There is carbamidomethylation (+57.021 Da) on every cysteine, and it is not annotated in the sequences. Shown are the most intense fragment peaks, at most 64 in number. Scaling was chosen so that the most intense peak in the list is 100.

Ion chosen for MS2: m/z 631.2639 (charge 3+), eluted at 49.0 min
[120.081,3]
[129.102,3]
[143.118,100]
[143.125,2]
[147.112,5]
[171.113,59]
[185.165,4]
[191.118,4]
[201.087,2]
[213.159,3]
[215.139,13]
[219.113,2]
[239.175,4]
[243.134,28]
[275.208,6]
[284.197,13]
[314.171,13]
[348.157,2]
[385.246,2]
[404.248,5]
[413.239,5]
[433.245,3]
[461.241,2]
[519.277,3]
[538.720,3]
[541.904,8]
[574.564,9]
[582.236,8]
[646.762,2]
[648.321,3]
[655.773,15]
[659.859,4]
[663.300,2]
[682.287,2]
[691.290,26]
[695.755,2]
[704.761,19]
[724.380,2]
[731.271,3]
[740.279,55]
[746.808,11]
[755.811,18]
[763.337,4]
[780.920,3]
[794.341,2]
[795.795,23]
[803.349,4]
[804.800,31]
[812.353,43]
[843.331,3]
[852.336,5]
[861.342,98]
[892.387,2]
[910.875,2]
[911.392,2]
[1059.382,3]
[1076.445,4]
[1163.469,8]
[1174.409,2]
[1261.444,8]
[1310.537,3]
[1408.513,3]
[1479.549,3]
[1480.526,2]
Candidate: AVLEAFSDS[Phospho]EDEDEKK (98%)
Modified residues: phosphorylation on S9
Precursor mass error: -3.9 ppm
Bonds covered: 14 of 15
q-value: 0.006
Protein's organism: Schizosaccharomyces pombe
Residues whose order the peaks leave open: E10-D11
Assignments: imm(F) 120.081, y1-H2O 129.102, a2 143.118, y1 147.112, b2 171.113, internal VL-CO 185.165, internal AF-CO 191.118, internal EA 201.087, internal VL 213.159, internal LE-CO 215.139, internal AF 219.113, internal LE 243.134, y2 275.208, b3 284.197, internal LEA 314.171, internal EAF 348.157, a4 385.246, y3 404.248, b4 413.239, internal LEAF 461.241, y4 519.277, y9-H3PO4++ 538.720, y14+++ 574.564, y10-H3PO4++ 582.236, y5 648.321, y11-H3PO4++ 655.773, y12-H3PO4++ 691.290, y11-H2O++ 695.755, y11++ 704.761, y12-H2O++ 731.271, y12++ 740.279, y13-H3PO4++ 755.811, y13-H2O++ 795.795, y13++ 804.800, y14-H3PO4++ 812.353, y14-H2O++ 852.336, y14++ 861.342, y7 892.387, y15++ 910.875, y8 1059.382, y9-H3PO4 1076.445, y10-H3PO4 1163.469, y9 1174.409, y10 1261.444, y11-H3PO4 1310.537, y11 1408.513, y12 1479.549

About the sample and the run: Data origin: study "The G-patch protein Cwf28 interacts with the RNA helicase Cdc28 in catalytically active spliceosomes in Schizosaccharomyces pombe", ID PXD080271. Sample origin: Schizosaccharomyces pombe. Recorded for this sample: strain: h- cwf28-TAP::KanMX4; genotype: Cwf28 C-terminally TAP-tagged; material: tandem affinity purification eluate from cells; treatment: bait: Cwf28-TAP; medium: YE + 5S, 32 °C; extract: tandem affinity purification, tryptic digest. Digested with trypsin. The peptide ions were fragmented by HCD; the mass spectrometer was LTQ Orbitrap Elite.